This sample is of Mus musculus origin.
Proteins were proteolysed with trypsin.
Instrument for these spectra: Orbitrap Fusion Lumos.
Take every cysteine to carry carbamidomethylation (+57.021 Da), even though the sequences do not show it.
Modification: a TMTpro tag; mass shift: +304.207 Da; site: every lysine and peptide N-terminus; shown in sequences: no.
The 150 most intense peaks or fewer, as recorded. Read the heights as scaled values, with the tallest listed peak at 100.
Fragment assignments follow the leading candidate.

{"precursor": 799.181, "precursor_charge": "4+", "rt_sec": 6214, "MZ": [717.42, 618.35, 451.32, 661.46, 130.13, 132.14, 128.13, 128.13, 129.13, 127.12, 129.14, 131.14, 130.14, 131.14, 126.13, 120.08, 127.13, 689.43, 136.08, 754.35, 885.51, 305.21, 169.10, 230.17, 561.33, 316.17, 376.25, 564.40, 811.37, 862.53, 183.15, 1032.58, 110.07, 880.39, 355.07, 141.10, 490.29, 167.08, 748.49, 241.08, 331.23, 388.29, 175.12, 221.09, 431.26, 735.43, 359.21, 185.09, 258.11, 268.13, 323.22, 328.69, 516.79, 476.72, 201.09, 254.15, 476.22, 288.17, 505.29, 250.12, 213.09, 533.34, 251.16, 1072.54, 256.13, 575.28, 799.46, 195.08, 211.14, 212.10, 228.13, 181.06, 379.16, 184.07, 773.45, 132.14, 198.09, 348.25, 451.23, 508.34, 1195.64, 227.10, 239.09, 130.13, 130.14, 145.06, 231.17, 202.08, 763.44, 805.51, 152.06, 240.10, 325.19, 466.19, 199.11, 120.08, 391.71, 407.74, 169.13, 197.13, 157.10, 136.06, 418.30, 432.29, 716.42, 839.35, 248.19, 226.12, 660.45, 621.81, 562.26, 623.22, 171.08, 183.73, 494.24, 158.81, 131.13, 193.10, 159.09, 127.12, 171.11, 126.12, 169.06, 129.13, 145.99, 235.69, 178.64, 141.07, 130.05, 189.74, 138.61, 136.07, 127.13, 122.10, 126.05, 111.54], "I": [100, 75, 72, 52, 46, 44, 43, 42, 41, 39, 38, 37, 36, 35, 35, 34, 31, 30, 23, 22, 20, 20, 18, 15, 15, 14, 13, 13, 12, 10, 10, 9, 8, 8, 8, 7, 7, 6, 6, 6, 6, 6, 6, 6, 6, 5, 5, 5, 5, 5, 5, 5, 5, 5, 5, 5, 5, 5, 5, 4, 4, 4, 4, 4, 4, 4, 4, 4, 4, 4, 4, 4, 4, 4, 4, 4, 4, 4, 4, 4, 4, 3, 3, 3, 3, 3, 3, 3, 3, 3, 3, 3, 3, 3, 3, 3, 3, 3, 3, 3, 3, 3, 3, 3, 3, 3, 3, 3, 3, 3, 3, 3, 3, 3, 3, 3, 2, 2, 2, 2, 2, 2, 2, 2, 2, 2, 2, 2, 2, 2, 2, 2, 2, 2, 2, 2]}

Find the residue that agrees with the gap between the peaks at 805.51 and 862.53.
A gap of 57.02 fits glycine (G), residue mass 57.02.

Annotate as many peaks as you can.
{"120.08": "immonium F", "126.12": "reporter ion", "126.13": "reporter ion", "127.12": "reporter ion", "127.12": "reporter ion", "127.13": "reporter ion", "127.13": "reporter ion", "128.13": "reporter ion", "128.13": "reporter ion", "129.13": "reporter ion", "129.13": "reporter ion", "129.14": "reporter ion", "130.13": "reporter ion", "130.13": "reporter ion", "130.14": "reporter ion", "130.14": "reporter ion", "131.13": "reporter ion", "131.14": "reporter ion", "131.14": "reporter ion", "132.14": "reporter ion", "132.14": "reporter ion", "136.08": "immonium Y", "141.10": "int. PA-CO", "145.06": "int. GS", "157.10": "int. GV", "167.08": "int. SP-H2O", "169.10": "int. PA", "169.13": "int. VP-CO", "183.15": "int. PI-CO", "184.07": "int. GGS-H2O", "185.09": "int. SP", "193.10": "int. GY-CO", "197.13": "int. VP", "202.08": "int. GGS", "211.14": "int. PI", "221.09": "int. GY", "228.13": "int. VQ", "240.10": "int. QE-H2O", "254.15": "int. GVP", "258.11": "int. QE", "305.21": "whole tag", "316.17": "int. PAF", "325.19": "int. AGVP", "331.23": "y3++", "348.25": "a1+", "376.25": "b1+", "379.16": "int. TGYG", "451.32": "y1+", "490.29": "b3+", "533.34": "a4+", "561.33": "b4+", "564.40": "y2+", "618.35": "b5+", "661.46": "y3+", "689.43": "a6+", "717.42": "b6+", "748.49": "y4+", "805.51": "y5+", "862.53": "y6+", "885.51": "b8+", "1032.58": "b9+", "1195.64": "b10+"}

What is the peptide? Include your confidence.
1. AGGAGVPAFYTSTGYGTLVQEGGSPIK 99%